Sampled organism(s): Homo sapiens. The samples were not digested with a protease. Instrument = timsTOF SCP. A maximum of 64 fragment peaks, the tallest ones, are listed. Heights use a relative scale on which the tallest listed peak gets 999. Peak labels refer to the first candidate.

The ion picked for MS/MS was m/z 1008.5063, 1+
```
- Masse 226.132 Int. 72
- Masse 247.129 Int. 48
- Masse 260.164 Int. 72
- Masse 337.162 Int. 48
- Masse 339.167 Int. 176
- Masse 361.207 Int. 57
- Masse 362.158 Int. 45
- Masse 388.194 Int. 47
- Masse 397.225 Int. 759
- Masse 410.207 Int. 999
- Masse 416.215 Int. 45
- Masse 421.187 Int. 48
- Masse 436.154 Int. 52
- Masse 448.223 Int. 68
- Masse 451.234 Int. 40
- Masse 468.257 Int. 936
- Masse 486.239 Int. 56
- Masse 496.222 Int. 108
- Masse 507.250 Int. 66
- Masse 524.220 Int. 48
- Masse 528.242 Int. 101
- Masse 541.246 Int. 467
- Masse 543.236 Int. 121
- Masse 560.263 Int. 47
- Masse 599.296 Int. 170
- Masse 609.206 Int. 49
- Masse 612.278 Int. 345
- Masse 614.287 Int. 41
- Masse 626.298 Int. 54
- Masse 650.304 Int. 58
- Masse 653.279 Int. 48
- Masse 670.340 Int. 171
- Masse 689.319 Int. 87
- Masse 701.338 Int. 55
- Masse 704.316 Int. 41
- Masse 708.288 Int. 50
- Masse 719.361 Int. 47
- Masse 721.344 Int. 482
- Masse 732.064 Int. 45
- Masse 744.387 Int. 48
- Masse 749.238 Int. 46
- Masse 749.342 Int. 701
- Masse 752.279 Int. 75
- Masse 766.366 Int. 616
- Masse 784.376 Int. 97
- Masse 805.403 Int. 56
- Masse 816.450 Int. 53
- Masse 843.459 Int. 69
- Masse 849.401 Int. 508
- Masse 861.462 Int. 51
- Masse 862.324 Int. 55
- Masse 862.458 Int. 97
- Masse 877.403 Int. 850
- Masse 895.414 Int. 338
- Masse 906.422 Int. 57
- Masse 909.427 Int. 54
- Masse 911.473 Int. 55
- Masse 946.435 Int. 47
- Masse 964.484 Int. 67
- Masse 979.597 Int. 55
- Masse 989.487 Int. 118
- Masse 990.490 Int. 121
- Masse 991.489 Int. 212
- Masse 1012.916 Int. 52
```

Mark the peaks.
260.16 y2
397.23 y3
468.26 y4
599.30 y5
670.34 y6
784.38 y7
339.17 b3
410.21 b4
541.25 b5
612.28 b6
749.34 b7
877.40 b8
451.23 y4-NH3
524.22 b5-NH3
721.34 a7
849.40 a8
990.49 prec-H2O
991.49 prec-NH3
337.16 AHQ internal

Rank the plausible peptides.
(pyro)-QLNAMAHQI (confidence 0.99)

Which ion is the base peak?
m/z 410.207 = b4; the first 4 residues (QLNA), charge 1+.